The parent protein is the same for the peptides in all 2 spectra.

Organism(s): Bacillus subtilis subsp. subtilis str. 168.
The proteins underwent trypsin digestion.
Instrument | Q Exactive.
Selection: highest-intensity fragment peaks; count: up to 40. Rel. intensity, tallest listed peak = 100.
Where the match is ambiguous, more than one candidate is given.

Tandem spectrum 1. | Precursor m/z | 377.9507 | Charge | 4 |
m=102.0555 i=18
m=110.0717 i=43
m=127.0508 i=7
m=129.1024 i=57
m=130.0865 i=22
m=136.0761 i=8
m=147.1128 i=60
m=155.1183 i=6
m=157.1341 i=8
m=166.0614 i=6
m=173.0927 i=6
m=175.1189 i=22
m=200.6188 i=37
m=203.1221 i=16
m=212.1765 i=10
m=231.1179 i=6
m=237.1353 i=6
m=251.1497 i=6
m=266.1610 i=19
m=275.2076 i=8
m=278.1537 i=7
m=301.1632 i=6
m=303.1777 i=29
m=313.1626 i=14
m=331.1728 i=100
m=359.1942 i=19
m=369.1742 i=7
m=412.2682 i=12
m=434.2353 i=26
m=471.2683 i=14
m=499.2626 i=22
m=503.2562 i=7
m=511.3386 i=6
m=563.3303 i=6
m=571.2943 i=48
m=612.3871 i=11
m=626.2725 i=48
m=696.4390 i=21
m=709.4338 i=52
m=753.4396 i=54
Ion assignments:
* 147.1128 = y1
* 275.2076 = y2
* 412.2682 = y3
* 511.3386 = y4
* 612.3871 = y5
* 709.4338 = y6
* 331.1728 = b3
* 499.2626 = b5
* 129.1024 = y1-H2O
* 130.0865 = y1-NH3
* 313.1626 = b3-H2O
* 303.1777 = a3
* 471.2683 = a5
* 237.1353 = internal-VH
* 266.1610 = internal-HK
* 563.3303 = internal-PTVHK
* 102.0555 = immonium E
* 110.0717 = immonium H
Proposed peptide: RSSPAEGDPTVHKK
Match confidence: 99%

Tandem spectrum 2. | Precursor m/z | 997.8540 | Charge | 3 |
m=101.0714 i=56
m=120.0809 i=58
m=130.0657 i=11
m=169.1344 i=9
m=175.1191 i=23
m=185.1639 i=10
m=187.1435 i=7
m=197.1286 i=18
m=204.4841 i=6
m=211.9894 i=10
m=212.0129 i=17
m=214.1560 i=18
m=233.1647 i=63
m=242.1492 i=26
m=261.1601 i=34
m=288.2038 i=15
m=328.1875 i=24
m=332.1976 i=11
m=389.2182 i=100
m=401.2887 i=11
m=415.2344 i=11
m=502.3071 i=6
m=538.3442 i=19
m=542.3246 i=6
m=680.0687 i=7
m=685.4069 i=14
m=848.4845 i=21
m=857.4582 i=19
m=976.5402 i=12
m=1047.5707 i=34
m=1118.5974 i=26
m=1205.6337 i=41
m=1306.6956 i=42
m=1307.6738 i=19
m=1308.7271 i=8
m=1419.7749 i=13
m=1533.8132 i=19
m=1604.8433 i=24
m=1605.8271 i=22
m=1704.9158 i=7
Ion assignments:
* 175.1191 = y1
* 288.2038 = y2
* 401.2887 = y3
* 538.3442 = y4
* 685.4069 = y5
* 848.4845 = y6
* 976.5402 = y7
* 1047.5707 = y8
* 1118.5974 = y9
* 1205.6337 = y10
* 1306.6956 = y11
* 1419.7749 = y12
* 1533.8132 = y13
* 1604.8433 = y14
* 261.1601 = b2
* 389.2182 = b3
* 502.3071 = b4
* 233.1647 = a2
* 214.1560 = internal-LQ-CO
* 242.1492 = internal-LQ
* 101.0714 = immonium Q
* 120.0809 = immonium F
Proposed peptide: FLQLAAENNWTVANLTSAAQYFHILR
Match confidence: 99%

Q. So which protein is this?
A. 2-oxoglutarate dehydrogenase E1 component (odhA, P23129).

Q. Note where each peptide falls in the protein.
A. FLQLAAENNWTVANLTSAAQYFHILR (741-766), RSSPAEGDPTVHKK (917-930).

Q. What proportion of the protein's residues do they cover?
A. 4%, that is 40 of 944 residues.